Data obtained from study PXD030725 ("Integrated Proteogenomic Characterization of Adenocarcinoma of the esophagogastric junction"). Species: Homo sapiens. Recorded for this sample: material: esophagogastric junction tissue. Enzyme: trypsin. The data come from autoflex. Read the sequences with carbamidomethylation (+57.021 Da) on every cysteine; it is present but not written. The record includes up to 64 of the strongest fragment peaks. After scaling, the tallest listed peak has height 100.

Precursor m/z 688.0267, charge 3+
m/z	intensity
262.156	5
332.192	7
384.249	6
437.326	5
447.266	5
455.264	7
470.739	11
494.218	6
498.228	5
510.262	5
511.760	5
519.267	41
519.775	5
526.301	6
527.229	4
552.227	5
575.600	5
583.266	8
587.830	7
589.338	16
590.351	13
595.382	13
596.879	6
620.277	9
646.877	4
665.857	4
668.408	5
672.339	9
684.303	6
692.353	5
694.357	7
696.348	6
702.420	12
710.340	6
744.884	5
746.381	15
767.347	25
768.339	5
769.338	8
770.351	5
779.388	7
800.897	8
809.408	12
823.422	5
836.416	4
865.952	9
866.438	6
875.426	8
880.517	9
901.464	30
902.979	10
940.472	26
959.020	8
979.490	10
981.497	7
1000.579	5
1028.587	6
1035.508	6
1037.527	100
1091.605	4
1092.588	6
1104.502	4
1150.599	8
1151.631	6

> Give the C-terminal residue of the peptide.
Arginine, i.e. R.

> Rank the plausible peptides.
FLALEASTHLLVFGMEQR (99%)

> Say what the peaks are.
y16 2+ 901.464
y6 767.347
y14 2+ 809.408
y8 979.490
y5 620.277
y15 2+ 865.952
y14-NH3 2+ 800.897
b3 332.192
y9 1092.588
y13 2+ 744.884
y11 2+ 665.857

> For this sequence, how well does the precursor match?
With a calculated m/z of 688.0312, the error comes to -6.5 ppm.

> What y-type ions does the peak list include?
y5, y6, y8, y9, y11, y13, y14, y15 and y16.

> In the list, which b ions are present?
b3.

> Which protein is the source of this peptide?
Left-right determination factor 1 (LEFTY1, O75610), residues 89 to 106.